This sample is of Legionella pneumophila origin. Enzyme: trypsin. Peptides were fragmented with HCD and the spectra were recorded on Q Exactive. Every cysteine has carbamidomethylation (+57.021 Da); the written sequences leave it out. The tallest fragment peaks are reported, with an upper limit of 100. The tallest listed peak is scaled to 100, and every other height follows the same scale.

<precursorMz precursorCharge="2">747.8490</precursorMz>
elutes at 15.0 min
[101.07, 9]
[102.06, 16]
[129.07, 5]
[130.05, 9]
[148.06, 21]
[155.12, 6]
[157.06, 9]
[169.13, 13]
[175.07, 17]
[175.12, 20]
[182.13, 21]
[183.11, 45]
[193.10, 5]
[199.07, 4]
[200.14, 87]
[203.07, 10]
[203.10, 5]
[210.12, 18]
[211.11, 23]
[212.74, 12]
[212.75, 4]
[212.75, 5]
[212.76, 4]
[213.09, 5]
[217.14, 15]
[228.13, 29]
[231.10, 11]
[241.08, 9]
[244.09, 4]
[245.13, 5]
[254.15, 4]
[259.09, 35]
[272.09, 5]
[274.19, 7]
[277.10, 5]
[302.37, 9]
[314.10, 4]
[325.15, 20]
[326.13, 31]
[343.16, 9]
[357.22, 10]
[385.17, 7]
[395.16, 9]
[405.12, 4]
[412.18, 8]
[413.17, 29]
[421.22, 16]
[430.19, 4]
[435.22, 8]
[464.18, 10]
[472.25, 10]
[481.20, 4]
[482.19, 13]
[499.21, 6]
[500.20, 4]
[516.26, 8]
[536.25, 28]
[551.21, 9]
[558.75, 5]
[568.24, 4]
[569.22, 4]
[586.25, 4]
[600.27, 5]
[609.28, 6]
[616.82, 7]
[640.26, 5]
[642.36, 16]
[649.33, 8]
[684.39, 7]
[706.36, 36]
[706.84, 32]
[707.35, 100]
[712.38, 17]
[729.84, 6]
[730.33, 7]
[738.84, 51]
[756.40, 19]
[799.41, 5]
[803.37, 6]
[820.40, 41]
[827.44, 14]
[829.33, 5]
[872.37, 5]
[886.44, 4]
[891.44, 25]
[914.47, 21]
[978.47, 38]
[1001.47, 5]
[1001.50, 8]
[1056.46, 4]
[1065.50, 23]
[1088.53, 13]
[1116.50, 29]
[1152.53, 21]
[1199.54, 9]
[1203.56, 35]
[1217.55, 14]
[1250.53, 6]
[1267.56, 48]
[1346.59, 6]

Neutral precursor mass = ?
With 1.00728 as the proton mass, (m/z − 1.00728) × 2 = 1493.683 Da.

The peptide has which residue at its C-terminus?
That is arginine (R).

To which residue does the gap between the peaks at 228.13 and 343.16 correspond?
The separation is 115.03, consistent with aspartate (D) at residue mass 115.03.

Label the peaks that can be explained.
175.12 y1; 274.19 y2; 421.22 y3; 536.25 y4; 649.33 y5; 706.36 y6; 820.40 y7; 891.44 y8; 978.47 y9; 1065.50 y10; 1152.53 y11; 1267.56 y12; 228.13 b2; 343.16 b3; 430.19 b4; 357.22 y3-64; 472.25 y4-64; 642.36 y6-64; 756.40 y7-64; 803.37 y7-17; 827.44 y8-64; 914.47 y9-64; 1001.50 y10-64; 1088.53 y11-64; 1203.56 y12-64; 1250.53 y12-17; 210.12 b2-18; 211.11 b2-17; 325.15 b3-18; 326.13 b3-17; 412.18 b4-18; 413.17 b4-17; 499.21 b5-18; 500.20 b5-17; 586.25 b6-18; 829.33 b9-17; 1056.46 b11-18; 101.07 a1; 200.14 a2; 738.84 precursor-18^2+; 157.06 int SS-18; 175.07 int SS; 203.07 int DS

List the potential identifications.
QVDSSSANGIDM[Oxidation]VR
Confidence: 99%

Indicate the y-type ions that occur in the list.
y1, y2, y3, y4, y5, y6, y7, y8, y9, y10, y11 and y12.